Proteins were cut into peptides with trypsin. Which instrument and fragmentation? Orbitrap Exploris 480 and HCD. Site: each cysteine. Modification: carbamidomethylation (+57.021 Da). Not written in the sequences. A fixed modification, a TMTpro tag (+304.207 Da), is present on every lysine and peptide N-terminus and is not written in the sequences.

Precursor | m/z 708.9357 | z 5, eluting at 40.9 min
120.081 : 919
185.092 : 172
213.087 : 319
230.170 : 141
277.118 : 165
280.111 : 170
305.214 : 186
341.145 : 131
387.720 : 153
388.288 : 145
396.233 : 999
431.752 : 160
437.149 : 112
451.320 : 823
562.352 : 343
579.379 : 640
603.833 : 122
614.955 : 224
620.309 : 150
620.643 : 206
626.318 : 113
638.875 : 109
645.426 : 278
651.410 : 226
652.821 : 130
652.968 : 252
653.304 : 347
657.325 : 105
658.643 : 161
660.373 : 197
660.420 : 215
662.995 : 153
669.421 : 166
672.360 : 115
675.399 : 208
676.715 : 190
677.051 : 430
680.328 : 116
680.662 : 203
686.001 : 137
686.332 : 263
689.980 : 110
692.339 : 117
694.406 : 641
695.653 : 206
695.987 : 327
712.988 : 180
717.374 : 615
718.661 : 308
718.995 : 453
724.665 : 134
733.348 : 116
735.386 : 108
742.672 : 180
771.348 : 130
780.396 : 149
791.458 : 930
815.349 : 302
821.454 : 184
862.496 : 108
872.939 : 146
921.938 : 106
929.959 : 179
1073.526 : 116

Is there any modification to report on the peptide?
Reportable modification: yes; phosphorylation on S1.

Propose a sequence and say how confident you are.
{"S(ph)VEDVRPHHTDANNQSACFEAPDQK": "99%"}

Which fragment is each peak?
imm(F) (120.081), int. PD-28 (185.092), int. PD (213.087), int. FE (277.118), tag ion (305.214), int. PDQ (341.145), y4-17^2+ (387.720), y4^2+ (396.233), y5^2+ (431.752), int. CFE (437.149), y1 (451.320), y2-17 (562.352), y2 (579.379), b8-98^2+ (603.833), b13^3+ (614.955), b8^2+ (652.821), b14^3+ (652.968), b14^3+ M+1 (653.304), b9-98^2+ (672.360), y3 (694.406), b15^3+ (695.653), b15^3+ M+1 (695.987), b4-98 (717.374), b16^3+ (724.665), b11-98^2+ (780.396), y4 (791.458), b4 (815.349), y5 (862.496), b13-98^2+ (872.939), b14-98^2+ (929.959)

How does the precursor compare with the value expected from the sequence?
Theory gives m/z 708.9350; the error is then +1.0 ppm.